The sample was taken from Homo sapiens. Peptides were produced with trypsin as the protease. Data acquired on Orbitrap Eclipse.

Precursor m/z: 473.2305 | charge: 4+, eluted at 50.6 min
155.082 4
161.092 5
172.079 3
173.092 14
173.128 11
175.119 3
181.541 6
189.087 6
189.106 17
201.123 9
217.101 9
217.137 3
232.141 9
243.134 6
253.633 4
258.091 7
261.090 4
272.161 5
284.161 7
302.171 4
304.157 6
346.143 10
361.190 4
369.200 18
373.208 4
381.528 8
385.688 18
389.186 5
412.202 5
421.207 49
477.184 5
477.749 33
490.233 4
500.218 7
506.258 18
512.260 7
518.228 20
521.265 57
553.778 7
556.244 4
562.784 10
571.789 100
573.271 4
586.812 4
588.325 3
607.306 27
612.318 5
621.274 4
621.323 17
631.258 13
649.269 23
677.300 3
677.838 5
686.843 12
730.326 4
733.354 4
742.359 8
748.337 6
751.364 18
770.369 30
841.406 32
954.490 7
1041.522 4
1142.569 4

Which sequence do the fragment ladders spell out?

The 4+ precursor at m/z 473.2305 corresponds to a neutral mass of 1888.893 Da.

y series (read from the C-terminus; start 19.018, water plus a proton):
y1 175.119: +156.101 = R
y2 232.141: +57.022 = G
y3 369.200: +137.059 = H
y4 506.258: +137.058 = H
y5 607.306: +101.048 = T
y6 770.369: +163.063 = Y
y7 841.406: +71.037 = A
y8 954.490: +113.084 = L/I
y9 1041.522: +87.032 = S
y10 1142.569: +101.047 = T
Difference between MH+ and the last y ion: 747.33 = a gap that this step does not resolve

b fragments, read from the N-terminus, starting with one proton (1.007):
b2 173.092: +172.085 = a gap (could be A + T, in either order)
b4 389.186: +216.094 = a gap (could be D + T, or E + S, in either order)
b5 518.228: +129.042 = E
b6 649.269: +131.041 = M
b7 748.337: +99.068 = V

From these steps alone: <172.085><216.094>EMVTSLAYTHHGR. Mass does not tell L from I, so L stands for either.

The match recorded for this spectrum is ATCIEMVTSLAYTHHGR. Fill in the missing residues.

AT weighs 172.085, for the gap of 172.085.
CI weighs 216.093, for the gap of 216.094.
The whole peptide comes to 1888.892 Da, against 1888.893 measured.

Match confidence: 99%
Annotated peaks: b2-H2O (155.082) | int TS-CO (161.092) | b2 (173.092) | int VT-CO (173.128) | y1 (175.119) | int TS (189.087) | int CI-CO (189.106) | int VT (201.123) | int CI (217.101) | y2 (232.141) | int IE (243.134) | y4++ (253.633) | b3-H2O (258.091) | int EM (261.090) | int SLA (272.161) | int TSL-H2O (284.161) | int TSL (302.171) | y5++ (304.157) | int CIE (346.143) | a4 (361.190) | y3 (369.200) | int TSLA (373.208) | y10+++ (381.528) | y6++ (385.688) | b4 (389.186) | y7-H2O++ (412.202) | y7++ (421.207) | int CIEM (477.184) | y8++ (477.749) | a5 (490.233) | b5-H2O (500.218) | y4 (506.258) | y9-H2O++ (512.260) | b5 (518.228) | y9++ (521.265) | y10-H2O++ (562.784) | y10++ (571.789) | y15+++ (573.271) | y5 (607.306) | y11-H2O++ (612.318) | a6 (621.274) | y11++ (621.323) | b6-H2O (631.258) | b6 (649.269) | y12-H2O++ (677.838) | y12++ (686.843) | b7-H2O (730.326) | y13-H2O++ (742.359) | b7 (748.337) | y13++ (751.364) | y6 (770.369) | y7 (841.406) | y8 (954.490) | y9 (1041.522) | y10 (1142.569)